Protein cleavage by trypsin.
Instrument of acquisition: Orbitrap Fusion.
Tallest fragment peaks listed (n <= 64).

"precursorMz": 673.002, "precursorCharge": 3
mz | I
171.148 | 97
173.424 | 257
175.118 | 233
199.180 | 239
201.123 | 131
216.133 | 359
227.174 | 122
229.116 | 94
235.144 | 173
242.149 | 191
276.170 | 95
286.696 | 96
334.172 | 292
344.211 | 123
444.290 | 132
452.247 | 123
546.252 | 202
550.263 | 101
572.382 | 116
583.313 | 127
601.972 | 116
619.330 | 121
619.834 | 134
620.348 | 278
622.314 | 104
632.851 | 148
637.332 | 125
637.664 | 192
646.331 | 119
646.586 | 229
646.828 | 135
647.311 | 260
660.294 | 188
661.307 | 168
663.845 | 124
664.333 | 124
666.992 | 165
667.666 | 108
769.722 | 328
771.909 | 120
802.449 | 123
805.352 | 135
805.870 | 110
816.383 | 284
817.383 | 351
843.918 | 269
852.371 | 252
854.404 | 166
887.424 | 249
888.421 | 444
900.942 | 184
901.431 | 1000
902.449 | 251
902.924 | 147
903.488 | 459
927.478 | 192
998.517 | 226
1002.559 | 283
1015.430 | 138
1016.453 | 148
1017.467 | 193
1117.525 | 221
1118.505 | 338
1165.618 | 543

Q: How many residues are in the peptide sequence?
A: The peptide is 18 residues long.

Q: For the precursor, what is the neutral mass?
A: First m/z − 1.00728, then × 3: 2015.984 Da.

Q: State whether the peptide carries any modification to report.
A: Yes, the peptide bears deamidation on N13.

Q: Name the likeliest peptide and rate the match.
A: {"SKDGSDYVYVTDN[Deamidated]KGVIR": "high"}

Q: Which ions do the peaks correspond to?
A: 175.118 y1, 216.133 b2, 286.696 y5²⁺, 344.211 y6²⁺, 444.290 y4, 452.247 y8²⁺, 572.382 y5, 583.313 y10²⁺, 632.851 y11²⁺, 666.992 precursor-H2O³⁺, 843.918 y15²⁺, 852.371 b8, 901.431 y16²⁺, 903.488 y8, 1002.559 y9, 1015.430 b9, 1165.618 y10